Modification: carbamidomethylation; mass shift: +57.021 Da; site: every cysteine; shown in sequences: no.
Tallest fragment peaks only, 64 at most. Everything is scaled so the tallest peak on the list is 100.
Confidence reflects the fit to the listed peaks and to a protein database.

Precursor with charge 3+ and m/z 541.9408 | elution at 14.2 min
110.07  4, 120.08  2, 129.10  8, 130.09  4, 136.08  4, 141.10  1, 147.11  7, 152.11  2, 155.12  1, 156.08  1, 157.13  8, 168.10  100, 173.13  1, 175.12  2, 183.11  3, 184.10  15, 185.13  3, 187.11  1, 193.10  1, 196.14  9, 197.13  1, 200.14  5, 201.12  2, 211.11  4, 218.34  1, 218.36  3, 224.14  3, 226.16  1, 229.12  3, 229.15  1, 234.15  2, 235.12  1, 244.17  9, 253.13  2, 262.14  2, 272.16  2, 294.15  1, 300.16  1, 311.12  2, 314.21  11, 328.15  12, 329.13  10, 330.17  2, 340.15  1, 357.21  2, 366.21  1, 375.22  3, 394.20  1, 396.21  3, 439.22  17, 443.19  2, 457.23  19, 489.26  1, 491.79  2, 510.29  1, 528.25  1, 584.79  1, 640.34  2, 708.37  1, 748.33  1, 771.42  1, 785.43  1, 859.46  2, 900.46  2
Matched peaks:
y1	175.12
y6	748.33
y7++	443.19
y9++	528.25
y10++	584.79
b2-NH3	211.11
b3-NH3	439.22
b7-NH3	859.46
a2	200.14
imm. H	110.07
Possible peptides:
1. NIK(succ)LGIHEDSQNR - 90%
Intensity explained: 12%
Backbone bonds with an ion: 5 of 12
From protein: Heat shock protein HSP 90-alpha (Hsp90aa1, P07901)
Position in protein: 445-457
Organism: Mus musculus
Neutral mass: 1622.801 Da
Stretches of unproven order: N1-K3, G5-I6, E8-N12

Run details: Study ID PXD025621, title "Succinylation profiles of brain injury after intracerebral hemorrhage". Sample: Mus musculus. Proteolysis: trypsin. Tandem mass spectra were obtained on Q Exactive HF by means of HCD fragmentation.